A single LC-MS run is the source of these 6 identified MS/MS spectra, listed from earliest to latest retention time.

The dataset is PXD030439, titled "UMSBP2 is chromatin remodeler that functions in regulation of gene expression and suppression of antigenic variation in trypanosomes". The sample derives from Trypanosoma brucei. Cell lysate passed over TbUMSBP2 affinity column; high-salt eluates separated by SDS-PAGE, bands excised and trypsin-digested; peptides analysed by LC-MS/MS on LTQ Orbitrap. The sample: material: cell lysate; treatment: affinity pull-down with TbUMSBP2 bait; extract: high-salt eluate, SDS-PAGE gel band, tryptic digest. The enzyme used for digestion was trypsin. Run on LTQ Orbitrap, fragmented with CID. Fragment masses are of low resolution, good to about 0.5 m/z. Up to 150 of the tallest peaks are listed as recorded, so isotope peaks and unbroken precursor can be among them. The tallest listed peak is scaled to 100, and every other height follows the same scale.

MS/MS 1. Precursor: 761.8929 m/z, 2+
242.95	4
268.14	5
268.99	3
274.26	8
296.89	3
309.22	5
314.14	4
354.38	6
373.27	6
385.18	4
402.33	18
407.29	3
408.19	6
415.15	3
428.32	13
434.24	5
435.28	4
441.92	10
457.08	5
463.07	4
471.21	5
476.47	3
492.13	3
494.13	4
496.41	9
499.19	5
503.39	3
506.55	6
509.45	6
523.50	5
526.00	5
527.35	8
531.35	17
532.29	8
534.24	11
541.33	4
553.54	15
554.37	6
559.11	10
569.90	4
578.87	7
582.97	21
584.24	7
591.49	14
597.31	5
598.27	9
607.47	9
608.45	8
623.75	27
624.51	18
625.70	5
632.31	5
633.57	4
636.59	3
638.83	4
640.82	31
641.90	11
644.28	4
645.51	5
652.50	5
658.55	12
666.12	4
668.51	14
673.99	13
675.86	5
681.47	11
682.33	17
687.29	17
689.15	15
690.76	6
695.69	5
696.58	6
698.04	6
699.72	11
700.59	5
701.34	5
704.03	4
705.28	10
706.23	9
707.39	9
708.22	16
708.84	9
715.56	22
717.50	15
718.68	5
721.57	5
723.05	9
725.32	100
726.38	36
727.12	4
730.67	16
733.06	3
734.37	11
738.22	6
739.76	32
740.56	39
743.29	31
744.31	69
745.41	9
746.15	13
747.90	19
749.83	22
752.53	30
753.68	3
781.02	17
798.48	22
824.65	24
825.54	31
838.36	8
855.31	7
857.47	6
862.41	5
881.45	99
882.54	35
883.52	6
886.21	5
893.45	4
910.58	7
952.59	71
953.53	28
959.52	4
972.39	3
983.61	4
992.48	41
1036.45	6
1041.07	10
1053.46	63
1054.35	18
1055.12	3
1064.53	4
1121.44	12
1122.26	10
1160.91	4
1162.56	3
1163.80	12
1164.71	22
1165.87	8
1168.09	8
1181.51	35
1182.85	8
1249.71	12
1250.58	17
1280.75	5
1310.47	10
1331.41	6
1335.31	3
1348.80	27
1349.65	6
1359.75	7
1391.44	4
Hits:
1. GGQVQTAGVGHEGAVR (99%)
Observed mass: 1521.771 Da | Order taken from the database: G1-Q3, G13-A14
Peak labels: y7+ = 725.32; y9+ = 881.45; y10+ = 952.59; y11+ = 1053.46; b11+ = 992.48; y7+ M+1 = 726.38; y9+ M+1 = 882.54; y12+ = 1181.51; y13++ = 640.82; precursor-H2O++ = 752.53; y10+ M+1 = 953.53; b15+ = 1348.80; y8+ = 824.65; b9+ = 798.48; y11+ M+1 = 1054.35; y4+ = 402.33; y5+ = 531.35; b8-NH3+ = 682.33; y12++ = 591.49; y6+ = 668.51; b12+ = 1121.44; b14+ = 1249.71; b8-H2O+ = 681.47; b12+ M+1 = 1122.26; y7-H2O+ = 707.39; y11++ = 527.35; b10-NH3+ = 838.36; y2+ = 274.26; b10+ = 855.31; b15+ M+1 = 1349.65; y13+ = 1280.75; b3+ = 242.95; a4+ = 314.14; y4-NH3+ = 385.18

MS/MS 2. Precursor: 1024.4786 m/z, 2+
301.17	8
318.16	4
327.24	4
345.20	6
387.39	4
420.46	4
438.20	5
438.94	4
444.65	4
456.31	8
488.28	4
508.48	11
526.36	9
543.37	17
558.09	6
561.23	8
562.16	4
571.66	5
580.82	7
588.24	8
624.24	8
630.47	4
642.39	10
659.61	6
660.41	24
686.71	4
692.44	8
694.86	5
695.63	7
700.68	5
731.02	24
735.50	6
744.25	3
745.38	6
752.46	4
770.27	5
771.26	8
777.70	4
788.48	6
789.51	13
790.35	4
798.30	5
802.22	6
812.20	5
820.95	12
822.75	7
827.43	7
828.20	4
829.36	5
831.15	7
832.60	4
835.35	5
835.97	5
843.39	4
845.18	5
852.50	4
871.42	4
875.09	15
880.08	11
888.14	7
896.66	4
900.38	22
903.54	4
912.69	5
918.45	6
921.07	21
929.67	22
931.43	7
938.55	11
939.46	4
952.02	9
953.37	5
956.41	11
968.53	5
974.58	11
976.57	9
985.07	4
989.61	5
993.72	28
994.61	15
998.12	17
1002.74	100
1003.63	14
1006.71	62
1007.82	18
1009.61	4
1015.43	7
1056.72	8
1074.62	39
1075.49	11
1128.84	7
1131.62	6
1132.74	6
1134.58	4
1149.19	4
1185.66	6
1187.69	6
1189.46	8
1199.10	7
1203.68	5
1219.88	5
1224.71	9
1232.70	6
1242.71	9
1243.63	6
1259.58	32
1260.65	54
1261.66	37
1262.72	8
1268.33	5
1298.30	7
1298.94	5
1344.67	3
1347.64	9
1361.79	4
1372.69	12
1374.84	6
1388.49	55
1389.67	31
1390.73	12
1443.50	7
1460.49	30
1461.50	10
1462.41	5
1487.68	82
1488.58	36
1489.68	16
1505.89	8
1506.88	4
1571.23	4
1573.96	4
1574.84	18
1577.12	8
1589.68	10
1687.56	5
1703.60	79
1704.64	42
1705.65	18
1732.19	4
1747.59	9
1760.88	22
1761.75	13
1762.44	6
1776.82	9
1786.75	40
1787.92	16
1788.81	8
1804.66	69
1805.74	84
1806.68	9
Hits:
1. TAQSAEAEGEREEVSETPK (99%)
Observed mass: 2046.943 Da | Order taken from the database: T1-A2, S4-A5, P18-K19
Peak labels: b17+ M+1 = 1805.74; b14+ = 1487.68; b16+ = 1703.60; b17+ = 1804.66; b13+ = 1388.49; y11+ = 1260.65; b16+ M+1 = 1704.64; b17-H2O+ = 1786.75; y9+ = 1074.62; y11+ M+1 = 1261.66; b14+ M+1 = 1488.58; b12+ = 1259.58; y12+ = 1389.67; y13+ = 1460.49; y13++ = 731.02; y6+ = 660.41; y17-H2O++ = 929.67; y8-H2O+ = 900.38; b15+ = 1574.84; y5-H2O+ = 543.37; b17-H2O+ M+1 = 1787.92; y7+ = 789.51; y12-NH3+ = 1372.69; y12+ M+1 = 1390.73; y17++ = 938.55; y9+ M+1 = 1075.49; b10-H2O+ = 956.41; b7-NH3+ or y6-H2O+ = 642.39; y13+ M+1 = 1461.50; y14+ = 1589.68; y16+ = 1747.59; a17+ = 1776.82; y11-H2O+ or b12-NH3+ = 1242.71; b6+ = 588.24; b8-NH3+ = 771.26; y5+ = 561.23; y4-H2O+ = 456.31; b3+ = 301.17; b9-H2O+ = 827.43; y8+ = 918.45; y10-H2O+ = 1185.66; b8+ = 788.48; y3+ = 345.20; b8-H2O+ = 770.27; y10+ = 1203.68; y7+ M+1 = 790.35; y3-H2O+ = 327.24

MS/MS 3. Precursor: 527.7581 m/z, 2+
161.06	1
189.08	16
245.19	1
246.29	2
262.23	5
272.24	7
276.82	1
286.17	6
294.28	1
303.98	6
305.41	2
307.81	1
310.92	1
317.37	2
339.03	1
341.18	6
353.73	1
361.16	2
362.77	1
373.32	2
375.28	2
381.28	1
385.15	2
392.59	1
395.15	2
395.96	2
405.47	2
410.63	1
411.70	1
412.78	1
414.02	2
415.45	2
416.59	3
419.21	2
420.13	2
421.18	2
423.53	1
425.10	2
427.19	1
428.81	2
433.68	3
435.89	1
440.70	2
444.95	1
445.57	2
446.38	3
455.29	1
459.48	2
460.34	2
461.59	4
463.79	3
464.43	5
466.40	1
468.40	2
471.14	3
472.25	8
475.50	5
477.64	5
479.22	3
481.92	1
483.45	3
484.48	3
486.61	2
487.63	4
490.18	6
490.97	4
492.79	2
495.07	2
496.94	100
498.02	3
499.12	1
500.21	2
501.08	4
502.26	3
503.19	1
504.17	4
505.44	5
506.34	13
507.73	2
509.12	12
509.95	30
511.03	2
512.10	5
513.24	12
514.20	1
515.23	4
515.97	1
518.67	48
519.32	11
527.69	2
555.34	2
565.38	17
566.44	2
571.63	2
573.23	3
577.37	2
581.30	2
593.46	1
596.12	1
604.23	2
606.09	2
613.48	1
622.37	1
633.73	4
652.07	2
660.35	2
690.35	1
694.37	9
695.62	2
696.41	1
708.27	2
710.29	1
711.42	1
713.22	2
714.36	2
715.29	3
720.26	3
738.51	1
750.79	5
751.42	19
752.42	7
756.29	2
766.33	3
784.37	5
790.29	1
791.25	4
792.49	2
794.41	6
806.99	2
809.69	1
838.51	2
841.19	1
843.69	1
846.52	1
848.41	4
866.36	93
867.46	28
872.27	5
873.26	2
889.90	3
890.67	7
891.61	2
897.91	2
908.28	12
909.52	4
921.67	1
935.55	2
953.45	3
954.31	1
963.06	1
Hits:
1. TSDGETFAVK (99%)
Observed mass: 1053.502 Da | Order taken from the database: T6-V9
Peak labels: y8+ = 866.36; precursor-H2O++ = 518.67; y8+ M+1 = 867.46; y7+ = 751.42; y5+ = 565.38; b2+ = 189.08; b9+ = 908.28; y6+ = 694.37; b5-H2O+ = 472.25; y7+ M+1 = 752.42; b5+ = 490.18; b3-H2O+ = 286.17; y8-H2O+ = 848.41; b8-H2O+ = 791.25; b7-H2O+ = 720.26; b6-H2O+ = 573.23; y9+ = 953.45; b4+ = 361.16; y5+ M+1 = 566.44; y9+ M+1 = 954.31

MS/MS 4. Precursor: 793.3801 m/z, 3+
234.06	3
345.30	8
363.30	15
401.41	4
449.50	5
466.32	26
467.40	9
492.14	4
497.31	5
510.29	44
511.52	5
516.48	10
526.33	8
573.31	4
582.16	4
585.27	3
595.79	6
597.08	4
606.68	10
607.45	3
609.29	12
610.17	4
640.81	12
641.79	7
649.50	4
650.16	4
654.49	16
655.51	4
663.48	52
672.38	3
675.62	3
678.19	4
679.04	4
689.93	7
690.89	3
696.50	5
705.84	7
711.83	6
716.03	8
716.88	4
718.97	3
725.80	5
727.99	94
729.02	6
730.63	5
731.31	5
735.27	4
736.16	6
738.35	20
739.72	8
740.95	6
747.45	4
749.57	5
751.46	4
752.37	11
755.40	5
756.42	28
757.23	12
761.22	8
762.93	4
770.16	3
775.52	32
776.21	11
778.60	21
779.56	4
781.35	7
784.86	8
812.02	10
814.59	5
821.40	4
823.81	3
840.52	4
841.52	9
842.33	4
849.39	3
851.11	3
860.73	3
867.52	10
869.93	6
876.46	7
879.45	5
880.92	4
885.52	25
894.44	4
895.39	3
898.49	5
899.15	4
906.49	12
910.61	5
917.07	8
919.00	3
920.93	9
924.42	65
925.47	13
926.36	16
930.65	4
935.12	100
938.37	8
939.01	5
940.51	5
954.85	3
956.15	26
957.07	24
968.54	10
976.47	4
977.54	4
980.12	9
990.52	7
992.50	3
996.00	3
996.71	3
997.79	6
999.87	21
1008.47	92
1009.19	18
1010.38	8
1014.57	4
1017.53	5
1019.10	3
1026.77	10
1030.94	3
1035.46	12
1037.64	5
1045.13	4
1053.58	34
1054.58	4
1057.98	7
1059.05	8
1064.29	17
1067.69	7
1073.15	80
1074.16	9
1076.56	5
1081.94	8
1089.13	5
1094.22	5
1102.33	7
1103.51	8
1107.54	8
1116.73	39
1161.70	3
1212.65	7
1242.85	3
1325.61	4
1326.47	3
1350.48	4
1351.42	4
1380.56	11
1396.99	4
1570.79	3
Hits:
1. ATGAQIVHTMSDLEGEEVFESK (99%)
Observed mass: 2377.118 Da | Order taken from the database: A1-T2, G3-I6, V7-H8, M10-D12
Peak labels: b18++ = 935.12; b14++ = 727.99; b19++ = 1008.47; b20++ = 1073.15; y8+ = 924.42; b13++ = 663.48; y4+ = 510.29; b21++ = 1116.73; y9+ = 1053.58; b15++ = 756.42; b17++ = 885.52; b8+ = 778.60; b19-H2O++ or b19-NH3++ = 999.87; y6+ = 738.35; b20-H2O++ = 1064.29; b13-H2O++ = 654.49; y3+ = 363.30; y8+ M+1 = 925.47; y8-H2O+ = 906.49; y5+ = 609.29; y9-H2O+ = 1035.46; b12++ = 606.68; y7+ = 867.52; b16-H2O++ = 812.02; y20++ = 1103.51; b21-H2O++ = 1107.54; y3-H2O+ = 345.30; b12+ = 1212.65; b9+ = 879.45; b8+ M+1 = 779.56; y9+ M+1 = 1054.58; y5+ M+1 = 610.17; b13+ = 1325.61; y16++ = 919.00; y2+ = 234.06; b13+ M+1 = 1326.47

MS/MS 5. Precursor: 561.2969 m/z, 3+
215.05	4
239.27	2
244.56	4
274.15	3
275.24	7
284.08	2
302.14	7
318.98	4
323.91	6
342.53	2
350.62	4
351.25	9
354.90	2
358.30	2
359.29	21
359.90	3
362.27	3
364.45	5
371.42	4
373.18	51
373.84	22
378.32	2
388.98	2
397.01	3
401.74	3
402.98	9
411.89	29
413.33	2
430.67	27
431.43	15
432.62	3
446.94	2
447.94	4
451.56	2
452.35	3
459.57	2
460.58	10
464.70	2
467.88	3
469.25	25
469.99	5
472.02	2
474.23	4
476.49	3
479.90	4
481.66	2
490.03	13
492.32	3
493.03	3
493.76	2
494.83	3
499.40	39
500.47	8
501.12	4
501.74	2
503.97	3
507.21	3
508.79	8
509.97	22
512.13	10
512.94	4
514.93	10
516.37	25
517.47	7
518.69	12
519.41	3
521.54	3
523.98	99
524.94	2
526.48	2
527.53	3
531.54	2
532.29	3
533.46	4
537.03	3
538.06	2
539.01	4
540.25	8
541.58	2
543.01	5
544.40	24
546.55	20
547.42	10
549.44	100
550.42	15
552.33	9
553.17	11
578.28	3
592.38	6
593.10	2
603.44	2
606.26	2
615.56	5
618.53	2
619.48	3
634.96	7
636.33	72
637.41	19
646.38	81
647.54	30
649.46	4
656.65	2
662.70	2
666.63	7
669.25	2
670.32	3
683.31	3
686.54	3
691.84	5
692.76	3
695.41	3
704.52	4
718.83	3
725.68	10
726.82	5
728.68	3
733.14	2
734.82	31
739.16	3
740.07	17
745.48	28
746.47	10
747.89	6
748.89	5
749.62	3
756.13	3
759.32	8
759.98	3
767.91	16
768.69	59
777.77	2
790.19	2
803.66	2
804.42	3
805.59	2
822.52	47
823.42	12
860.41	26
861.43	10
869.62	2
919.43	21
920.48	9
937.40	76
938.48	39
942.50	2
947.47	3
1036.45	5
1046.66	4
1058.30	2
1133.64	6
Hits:
1. RTIQFVDWSPTGFK (99%)
Observed mass: 1680.869 Da | Order taken from the database: R1-Q4, G12-F13
Peak labels: y5+ = 549.44; b8++ = 523.98; b5+ = 646.38; y8+ = 937.40; y6+ = 636.33; b13++ = 768.69; b6++ = 373.18; y7+ = 822.52; y8+ M+1 = 938.48; b4+ = 499.40; b5+ M+1 = 647.54; y7++ = 411.89; b6+ = 745.48; b7++ = 430.67; b7+ = 860.41; y8++ = 469.25; y9-H2O++ = 509.97; y6+ M+1 = 637.41; y5+ M+1 = 550.42; y7+ M+1 = 823.42; y9++ = 518.69; b8-H2O++ = 514.93; b7+ M+1 = 861.43; b6+ M+1 = 746.47; y3+ = 351.25; b4+ M+1 = 500.47; b9+ = 1133.64; y9+ = 1036.45; b8+ = 1046.66; y4+ = 452.35

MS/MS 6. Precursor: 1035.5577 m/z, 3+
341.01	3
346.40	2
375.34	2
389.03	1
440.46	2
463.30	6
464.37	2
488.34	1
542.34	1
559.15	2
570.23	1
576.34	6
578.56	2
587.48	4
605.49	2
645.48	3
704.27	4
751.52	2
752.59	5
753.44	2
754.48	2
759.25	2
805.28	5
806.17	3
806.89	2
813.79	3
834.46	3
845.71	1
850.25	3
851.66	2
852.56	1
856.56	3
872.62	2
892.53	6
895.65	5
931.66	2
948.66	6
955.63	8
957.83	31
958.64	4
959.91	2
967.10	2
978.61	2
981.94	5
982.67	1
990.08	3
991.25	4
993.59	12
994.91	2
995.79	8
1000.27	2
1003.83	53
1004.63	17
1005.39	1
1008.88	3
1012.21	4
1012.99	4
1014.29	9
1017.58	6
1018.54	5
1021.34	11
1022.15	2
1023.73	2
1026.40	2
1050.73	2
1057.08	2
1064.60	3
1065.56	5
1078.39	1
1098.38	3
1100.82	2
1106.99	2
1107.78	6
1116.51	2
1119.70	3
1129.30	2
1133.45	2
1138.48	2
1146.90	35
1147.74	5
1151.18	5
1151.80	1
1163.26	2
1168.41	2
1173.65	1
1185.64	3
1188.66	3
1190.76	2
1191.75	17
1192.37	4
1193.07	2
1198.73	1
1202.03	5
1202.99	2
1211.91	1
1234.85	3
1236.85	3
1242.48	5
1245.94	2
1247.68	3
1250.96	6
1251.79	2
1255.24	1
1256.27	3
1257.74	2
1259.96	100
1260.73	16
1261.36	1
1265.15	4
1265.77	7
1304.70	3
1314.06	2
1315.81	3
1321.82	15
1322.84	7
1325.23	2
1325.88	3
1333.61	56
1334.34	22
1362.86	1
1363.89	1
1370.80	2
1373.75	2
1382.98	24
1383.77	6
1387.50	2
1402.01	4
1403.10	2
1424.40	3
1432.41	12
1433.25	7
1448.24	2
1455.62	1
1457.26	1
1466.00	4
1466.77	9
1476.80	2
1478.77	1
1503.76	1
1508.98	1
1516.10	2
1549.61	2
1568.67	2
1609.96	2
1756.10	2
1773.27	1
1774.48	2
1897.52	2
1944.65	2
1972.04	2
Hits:
1. LQVVFPEPPAIPPKDLEAVATSTQLC(+57.02)QR (99%)
Observed mass: 3103.651 Da | Order taken from the database: L1-Q2, P6-E7, P8-A10, P12-D15, L16-E17, A18-V19, T21-T23
Peak labels: y23++ = 1259.96; y24++ = 1333.61; y21++ = 1146.90; y17++ = 957.83; y25++ = 1382.98; b11+ = 1191.75; b25++ = 1321.82; y26++ = 1432.41; y8+ = 993.59; b19++ = 1021.34; y18++ = 1014.29; y4+ = 576.34; y3+ = 463.30; b5+ = 587.48; b26++ = 1402.01; y5+ = 704.27; b27++ = 1466.00; b24++ = 1265.15; y9+ = 1064.60; y11+ = 1234.85; y13+ = 1476.80; y3+ M+1 = 464.37